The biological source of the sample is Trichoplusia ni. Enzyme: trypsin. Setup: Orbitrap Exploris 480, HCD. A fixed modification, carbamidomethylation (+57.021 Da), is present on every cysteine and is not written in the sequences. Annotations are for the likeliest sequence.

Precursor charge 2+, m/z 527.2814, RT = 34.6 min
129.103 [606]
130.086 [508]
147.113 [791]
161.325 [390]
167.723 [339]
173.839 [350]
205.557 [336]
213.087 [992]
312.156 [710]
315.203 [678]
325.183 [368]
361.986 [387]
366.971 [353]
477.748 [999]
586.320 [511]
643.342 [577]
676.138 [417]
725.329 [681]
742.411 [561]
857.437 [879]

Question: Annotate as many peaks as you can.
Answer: y1 +K = 147.113, y3 +PA = 315.203, y6 +PSS = 586.320, y7 +G = 643.342, y8 +V = 742.411, y9 +D = 857.437, y10++ +P = 477.748, b3 +VPD = 312.156, y1-H2O = 129.103, y1-NH3 = 130.086, internal PD = 213.087

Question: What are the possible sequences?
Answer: {"VPDVGPSSPAK": "near certain"}

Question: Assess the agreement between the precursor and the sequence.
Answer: The theoretical m/z is 527.2824, which gives an error of -1.9 ppm.